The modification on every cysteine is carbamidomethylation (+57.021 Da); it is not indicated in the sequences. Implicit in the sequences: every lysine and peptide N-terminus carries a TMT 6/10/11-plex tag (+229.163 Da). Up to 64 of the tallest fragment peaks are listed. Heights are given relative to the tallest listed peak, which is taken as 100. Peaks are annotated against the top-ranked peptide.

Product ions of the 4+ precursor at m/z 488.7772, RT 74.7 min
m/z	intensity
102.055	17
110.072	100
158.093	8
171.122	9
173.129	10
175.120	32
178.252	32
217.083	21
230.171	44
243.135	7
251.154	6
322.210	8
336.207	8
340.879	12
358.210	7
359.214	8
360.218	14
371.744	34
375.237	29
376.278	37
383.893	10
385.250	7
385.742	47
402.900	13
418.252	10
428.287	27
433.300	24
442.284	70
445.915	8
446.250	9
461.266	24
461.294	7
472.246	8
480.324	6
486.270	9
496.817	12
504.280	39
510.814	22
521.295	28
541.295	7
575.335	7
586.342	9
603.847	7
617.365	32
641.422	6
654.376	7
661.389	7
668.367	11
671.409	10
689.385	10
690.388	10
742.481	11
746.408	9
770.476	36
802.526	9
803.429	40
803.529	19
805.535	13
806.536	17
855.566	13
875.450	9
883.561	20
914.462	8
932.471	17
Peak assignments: 102.055 imm. E, 110.072 imm. H, 158.093 y1-NH3, 175.120 y1, 217.083 internal ES, 230.171 tag ion, 243.135 internal EL, 251.154 b2^2, 336.207 b4^2, 340.879 b7^3, 358.210 y3-NH3, 375.237 y3, 383.893 b8^3, 385.742 b5^2, 402.900 b9^3, 442.284 b6^2, 445.915 b10^3, 446.250 b10^3 isotope, 486.270 y4-H2O, 504.280 y4, 510.814 b7^2, 541.295 b3-NH3, 575.335 b8^2, 603.847 b9^2, 617.365 y5, 654.376 b4-NH3, 668.367 b10^2, 671.409 b4, 742.481 a5, 746.408 y6, 770.476 b5, 803.429 y7, 855.566 a6, 883.561 b6, 914.462 y8-H2O, 932.471 y8
Possible sequences:
#1 RDGIVIHEGELESLR: near certain, 99%
Mods: only the fixed ones | Backbone bonds with an ion: 11 of 14 | Protein: Translation initiation factor IF-2 (infB, Q24UI6) | Organism: Desulfitobacterium hafniense | Precursor neutral mass: 1951.080 Da | Cleavage: one end was not made by the enzyme | Stretches of unproven order: R1-D2, G3-I4, S13-L14

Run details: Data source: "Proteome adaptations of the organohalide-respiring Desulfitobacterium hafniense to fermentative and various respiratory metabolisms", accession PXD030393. The sample was obtained from Desulfitobacterium hafniense DCB-2. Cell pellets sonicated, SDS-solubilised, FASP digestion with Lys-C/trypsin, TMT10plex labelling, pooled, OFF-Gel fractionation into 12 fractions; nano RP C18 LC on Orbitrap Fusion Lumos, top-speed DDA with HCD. Digestion was done with trypsin. Fragmentation: HCD; instrument: Orbitrap Fusion Lumos.